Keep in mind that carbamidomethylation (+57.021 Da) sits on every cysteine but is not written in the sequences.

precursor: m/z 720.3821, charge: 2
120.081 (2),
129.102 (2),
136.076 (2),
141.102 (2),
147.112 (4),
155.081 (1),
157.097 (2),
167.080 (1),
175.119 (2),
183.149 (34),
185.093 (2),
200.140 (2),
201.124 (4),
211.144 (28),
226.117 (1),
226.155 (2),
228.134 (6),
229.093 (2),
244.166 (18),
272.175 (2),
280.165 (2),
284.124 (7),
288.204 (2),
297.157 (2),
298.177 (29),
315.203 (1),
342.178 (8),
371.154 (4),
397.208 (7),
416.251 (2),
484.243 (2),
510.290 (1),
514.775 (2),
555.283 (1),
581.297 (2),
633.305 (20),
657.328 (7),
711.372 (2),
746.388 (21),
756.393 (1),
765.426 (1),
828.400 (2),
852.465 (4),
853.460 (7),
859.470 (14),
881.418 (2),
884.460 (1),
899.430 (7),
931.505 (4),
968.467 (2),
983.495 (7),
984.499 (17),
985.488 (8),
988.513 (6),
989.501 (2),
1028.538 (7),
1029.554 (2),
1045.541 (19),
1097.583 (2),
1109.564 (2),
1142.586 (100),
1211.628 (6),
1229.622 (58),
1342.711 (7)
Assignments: 147.112: y1 +K | 244.166: y2 +P | 315.203: y3 +A | 416.251: y4 +T | 633.305: y6 +GC | 746.388: y7 +L | 859.470: y8 +I | 988.513: y9 +E | 1045.541: y10 +G | 1142.586: y11 +P | 1229.622: y12 +S | 1342.711: y13 +L | 211.144: b2 +PL | 298.177: b3 +S | 581.297: b6 +PGE | 129.102: y1-H2O | 226.155: y2-H2O | 1211.628: y12-H2O | 280.165: b3-H2O | 183.149: a2 | 711.372: precursor-H2O^2 | 155.081: int(PG) | 157.097: int(SP-CO) | 167.080: int(SP-H2O) | 185.093: int(SP) | 201.124: int(LS) | 284.124: int(PGE) | 371.154: int(SPGE) | 397.208: int(PGEI) | 510.290: int(PGEIL)
Peptide call: PLSPGEILGCTAPK
Confidence: 99%
Modified residues: only the fixed ones | Calculated mass: 1438.7490 Da | Intensity explained: 77% | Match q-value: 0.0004

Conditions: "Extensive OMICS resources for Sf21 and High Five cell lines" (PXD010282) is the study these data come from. Species in the dataset: Spodoptera frugiperda and Trichoplusia ni. Sample details: strain: High Five; material: cells; extract: tryptic peptides, high pH reversed-phase prefractionated; method: MaxQuant Andromeda peak list, HCD FTMS. Digestion enzyme: trypsin. Where isotope peaks gave a fragment's charge, it was converted to its singly charged m/z.